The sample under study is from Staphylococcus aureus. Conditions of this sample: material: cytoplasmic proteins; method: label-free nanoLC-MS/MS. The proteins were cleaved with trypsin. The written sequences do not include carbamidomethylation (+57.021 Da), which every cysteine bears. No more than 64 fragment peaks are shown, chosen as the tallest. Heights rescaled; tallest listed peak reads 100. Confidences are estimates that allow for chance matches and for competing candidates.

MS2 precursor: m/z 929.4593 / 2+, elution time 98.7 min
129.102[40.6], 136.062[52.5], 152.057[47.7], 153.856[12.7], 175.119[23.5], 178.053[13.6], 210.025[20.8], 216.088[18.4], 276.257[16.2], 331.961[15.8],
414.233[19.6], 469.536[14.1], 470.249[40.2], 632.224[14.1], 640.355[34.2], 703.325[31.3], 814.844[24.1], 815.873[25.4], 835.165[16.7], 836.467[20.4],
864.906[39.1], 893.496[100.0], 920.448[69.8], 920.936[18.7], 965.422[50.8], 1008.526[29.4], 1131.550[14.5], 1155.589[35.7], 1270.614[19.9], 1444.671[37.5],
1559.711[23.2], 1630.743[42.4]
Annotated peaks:
y1: 175.12
y4: 470.25
y6: 640.36
y8: 836.47
y9: 893.50
y10: 1008.53
y11: 1155.59
y12: 1270.61
y14: 1444.67
y15: 1559.71
y16: 1630.74
y16++: 815.87
b4: 414.23
b7: 703.33
b9: 965.42
prec-H2O++: 920.45
prec-NH3++: 920.94
Candidate: KVADSSDFDGPVGIGHTR 0.99
Mods: none; Formula: C79H124N24O28; Precursor mass error: +1.3 ppm; Cleavages seen: 11 of 17; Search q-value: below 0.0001; Source protein: Glutamine--fructose-6-phosphate aminotransferase [isomerizing] (glmS, P64227); Observed mass: 1856.904 Da; Order taken from the database: K1-V2, P11-V12, G13-I14, G15-T17